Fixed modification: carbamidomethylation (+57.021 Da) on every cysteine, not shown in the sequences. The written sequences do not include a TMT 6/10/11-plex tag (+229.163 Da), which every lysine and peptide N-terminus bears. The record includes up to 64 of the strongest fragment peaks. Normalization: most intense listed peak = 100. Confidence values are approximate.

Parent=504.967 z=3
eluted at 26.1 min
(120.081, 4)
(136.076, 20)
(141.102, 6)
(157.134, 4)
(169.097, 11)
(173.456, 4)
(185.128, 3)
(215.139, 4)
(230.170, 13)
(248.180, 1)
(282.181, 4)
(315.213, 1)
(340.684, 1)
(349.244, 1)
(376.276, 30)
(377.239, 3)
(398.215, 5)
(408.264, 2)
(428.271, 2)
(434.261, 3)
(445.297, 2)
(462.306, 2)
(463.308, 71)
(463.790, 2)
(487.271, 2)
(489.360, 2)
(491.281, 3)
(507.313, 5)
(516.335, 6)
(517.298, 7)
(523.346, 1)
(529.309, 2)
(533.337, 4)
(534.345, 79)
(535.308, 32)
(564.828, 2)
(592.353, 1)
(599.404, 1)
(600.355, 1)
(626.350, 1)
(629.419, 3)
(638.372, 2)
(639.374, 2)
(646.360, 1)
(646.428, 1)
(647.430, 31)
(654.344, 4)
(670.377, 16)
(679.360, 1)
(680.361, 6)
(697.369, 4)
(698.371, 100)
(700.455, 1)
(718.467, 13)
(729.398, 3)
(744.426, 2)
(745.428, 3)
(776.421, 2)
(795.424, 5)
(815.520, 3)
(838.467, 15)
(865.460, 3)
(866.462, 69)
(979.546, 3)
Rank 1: FGTYPALASK - 0.99
Mods: only the fixed ones
Molecular formula: C66[13C]8H115N13[15N]2O18
Backbone bonds with an ion: 9 of 9
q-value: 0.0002
Protein: Long-chain-fatty-acid--CoA ligase ACSBG2 (ACSBG2, Q5FVE4)
Observed mass: 1511.879 Da
Ion assignments:
(120.081, 4) immonium F
(136.076, 20) immonium Y
(141.102, 6) int. PA-CO
(157.134, 4) int. AL-CO
(169.097, 11) int. PA
(173.456, 4) ?
(185.128, 3) int. AL
(215.139, 4) ?
(230.170, 13) intact tag
(248.180, 1) ?
(282.181, 4) int. PAL
(315.213, 1) y4-H2O++
(340.684, 1) ?
(349.244, 1) a1
(376.276, 30) y1
(377.239, 3) b1
(398.215, 5) ?
(408.264, 2) y6++
(428.271, 2) ?
(434.261, 3) b2
(445.297, 2) y2-H2O
(462.306, 2) ?
(463.308, 71) y2
(463.790, 2) ?
(487.271, 2) ?
(489.360, 2) ?
(491.281, 3) ?
(507.313, 5) a3
(516.335, 6) y3-H2O
(517.298, 7) b3-H2O
(523.346, 1) ?
(529.309, 2) ?
(533.337, 4) ?
(534.345, 79) y3
(535.308, 32) b3
(564.828, 2) ?
(592.353, 1) ?
(599.404, 1) ?
(600.355, 1) ?
(626.350, 1) ?
(629.419, 3) y4-H2O
(638.372, 2) ?
(639.374, 2) ?
(646.360, 1) ?
(646.428, 1) ?
(647.430, 31) y4
(654.344, 4) ?
(670.377, 16) a4
(679.360, 1) ?
(680.361, 6) b4-H2O
(697.369, 4) ?
(698.371, 100) b4
(700.455, 1) y5-H2O
(718.467, 13) y5
(729.398, 3) ?
(744.426, 2) ?
(745.428, 3) ?
(776.421, 2) ?
(795.424, 5) b5
(815.520, 3) y6
(838.467, 15) a6
(865.460, 3) ?
(866.462, 69) b6
(979.546, 3) b7

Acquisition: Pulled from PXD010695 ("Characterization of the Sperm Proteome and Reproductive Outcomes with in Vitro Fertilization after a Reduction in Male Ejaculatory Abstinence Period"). Sample from Homo sapiens. Sample details: material: sperm from semen; clinical group: normal. Proteins were proteolysed with trypsin. The mass spectrometer used was Orbitrap Fusion, with HCD as the fragmentation method.